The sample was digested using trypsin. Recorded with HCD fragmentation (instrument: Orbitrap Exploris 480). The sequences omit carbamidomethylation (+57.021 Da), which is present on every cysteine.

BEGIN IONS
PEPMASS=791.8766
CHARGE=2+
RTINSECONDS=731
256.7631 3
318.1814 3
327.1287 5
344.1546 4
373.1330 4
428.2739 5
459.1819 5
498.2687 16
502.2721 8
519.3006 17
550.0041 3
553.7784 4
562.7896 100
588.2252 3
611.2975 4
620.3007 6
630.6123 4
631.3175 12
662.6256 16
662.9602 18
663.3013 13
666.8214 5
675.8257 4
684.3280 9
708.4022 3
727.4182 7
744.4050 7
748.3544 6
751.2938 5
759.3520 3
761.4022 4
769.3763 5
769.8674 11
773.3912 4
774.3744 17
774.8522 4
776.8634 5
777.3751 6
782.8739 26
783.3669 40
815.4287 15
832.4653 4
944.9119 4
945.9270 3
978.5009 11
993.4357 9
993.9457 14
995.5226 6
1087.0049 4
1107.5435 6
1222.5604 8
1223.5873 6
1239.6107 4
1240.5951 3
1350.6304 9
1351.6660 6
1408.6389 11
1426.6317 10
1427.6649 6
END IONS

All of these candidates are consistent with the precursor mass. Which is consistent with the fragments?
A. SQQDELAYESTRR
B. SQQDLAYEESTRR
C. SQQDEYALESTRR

Option C, SQQDEYALESTRR.

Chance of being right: 99%
Explained peaks: b3-NH3+ (327.13); b3+ (344.15); int QDE (373.13); b4+ (459.18); y8++ (498.27); y4-NH3+ (502.27); y4+ (519.30); y9-H2O++ (553.78); y9++ (562.79); b5+ (588.23); y10-H2O++ (611.30); y10++ (620.30); y5-NH3+ (631.32); y11-NH3++ (675.83); y11++ (684.33); y6-NH3+ (744.41); y12++ (748.35); b6+ (751.29); parent-H2O++ (782.87); parent-NH3++ (783.37); y7-NH3+ (815.43); y7+ (832.47); y8-NH3+ (978.50); y8+ (995.52); y9-NH3+ (1107.54); y10-NH3+ (1222.56); y10+ (1239.61); y11-NH3+ (1350.63); b12+ (1408.64)